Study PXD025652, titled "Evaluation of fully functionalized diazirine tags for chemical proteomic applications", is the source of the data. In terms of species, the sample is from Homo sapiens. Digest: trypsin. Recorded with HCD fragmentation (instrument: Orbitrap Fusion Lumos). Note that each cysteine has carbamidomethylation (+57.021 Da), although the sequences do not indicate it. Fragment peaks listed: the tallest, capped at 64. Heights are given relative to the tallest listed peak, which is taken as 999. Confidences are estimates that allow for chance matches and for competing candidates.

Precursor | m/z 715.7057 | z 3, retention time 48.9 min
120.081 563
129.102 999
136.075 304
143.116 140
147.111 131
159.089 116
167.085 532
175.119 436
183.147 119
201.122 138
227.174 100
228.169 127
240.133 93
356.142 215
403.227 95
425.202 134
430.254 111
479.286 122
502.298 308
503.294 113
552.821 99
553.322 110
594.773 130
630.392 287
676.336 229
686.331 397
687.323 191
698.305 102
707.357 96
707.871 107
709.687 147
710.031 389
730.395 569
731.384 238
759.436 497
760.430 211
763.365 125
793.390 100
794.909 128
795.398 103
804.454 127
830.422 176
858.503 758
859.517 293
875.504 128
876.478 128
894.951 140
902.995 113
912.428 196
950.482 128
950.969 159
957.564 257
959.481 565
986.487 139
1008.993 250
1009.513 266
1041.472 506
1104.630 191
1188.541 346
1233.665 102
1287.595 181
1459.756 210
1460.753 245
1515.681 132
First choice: KVEEAEPEEFVVEKVLDR (prob. 0.99)
Modified residues: none; Theoretical neutral mass: 2144.1001 Da; Error: -2.3 ppm; Bond coverage: 15 of 17; Protein match: Chromobox protein homolog 3 (CBX3, Q13185); Taxon: Homo sapiens; Precursor neutral mass: 2144.095 Da; Order not fixed by the main ion series: P7-E8, L16-D17
Marked peaks:
120.081 563 immonium F
129.102 999 n/a
136.075 304 n/a
143.116 140 n/a
147.111 131 n/a
159.089 116 n/a
167.085 532 n/a
175.119 436 y1
183.147 119 n/a
201.122 138 n/a
227.174 100 n/a
228.169 127 b2
240.133 93 n/a
356.142 215 internal EPE
403.227 95 y3
425.202 134 n/a
430.254 111 n/a
479.286 122 y8^2
502.298 308 y4
503.294 113 n/a
552.821 99 y9^2
553.322 110 y9^2 iso1
594.773 130 b10^2
630.392 287 y5
676.336 229 n/a
686.331 397 b6
687.323 191 n/a
698.305 102 n/a
707.357 96 n/a
707.871 107 n/a
709.687 147 p-H2O^3
710.031 389 p-NH3^3
730.395 569 y12^2
731.384 238 n/a
759.436 497 y6
760.430 211 n/a
763.365 125 n/a
793.390 100 n/a
794.909 128 y13^2
795.398 103 n/a
804.454 127 n/a
830.422 176 y14^2
858.503 758 y7
859.517 293 n/a
875.504 128 n/a
876.478 128 n/a
894.951 140 y15^2
902.995 113 n/a
912.428 196 b8
950.482 128 y16-H2O^2
950.969 159 y16-NH3^2
957.564 257 y8
959.481 565 y16^2
986.487 139 n/a
1008.993 250 y17^2
1009.513 266 n/a
1041.472 506 b9
1104.630 191 y9
1188.541 346 b10
1233.665 102 y10
1287.595 181 b11
1459.756 210 y12
1460.753 245 y12 iso1
1515.681 132 n/a